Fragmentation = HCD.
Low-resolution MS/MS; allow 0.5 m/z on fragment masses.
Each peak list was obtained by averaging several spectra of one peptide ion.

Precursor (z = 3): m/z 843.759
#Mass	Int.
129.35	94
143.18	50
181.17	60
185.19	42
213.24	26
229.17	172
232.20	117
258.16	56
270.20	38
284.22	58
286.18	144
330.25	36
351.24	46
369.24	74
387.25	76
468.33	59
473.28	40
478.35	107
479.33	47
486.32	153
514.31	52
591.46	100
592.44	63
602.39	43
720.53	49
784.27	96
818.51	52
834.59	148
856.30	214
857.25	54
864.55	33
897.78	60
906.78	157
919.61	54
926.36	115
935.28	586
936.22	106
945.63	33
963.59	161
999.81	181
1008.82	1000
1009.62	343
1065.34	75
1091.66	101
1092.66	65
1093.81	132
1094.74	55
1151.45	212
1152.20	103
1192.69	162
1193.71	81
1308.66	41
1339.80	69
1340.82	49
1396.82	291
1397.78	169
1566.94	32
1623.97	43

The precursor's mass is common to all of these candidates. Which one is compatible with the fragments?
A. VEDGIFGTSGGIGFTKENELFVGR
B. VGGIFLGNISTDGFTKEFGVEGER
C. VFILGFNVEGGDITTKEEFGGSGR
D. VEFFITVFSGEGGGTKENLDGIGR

A.

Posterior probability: 0.99
Annotation: y2 (232.20), y4 (478.35), y5 (591.46), y6 (720.53), y7 (834.59), y8 (963.59), y9 (1091.66), y10 (1192.69), y11 (1339.80), y12 (1396.82), y15 (1623.97), y16++ (856.30), y17++ (906.78), y18++ (935.28), y19++ (1008.82), y20++ (1065.34), y21++ (1093.81), y22++ (1151.45), b2 (229.17), b5 (514.31), y19-H2O++ (999.81), a5 (486.32), y14++ or b16++ (784.27), y18-H2O++ or y18-NH3++ (926.36), y4 isotope (479.33), y9 isotope (1092.66), y10 isotope (1193.71), y11 isotope (1340.82), y12 isotope (1397.78)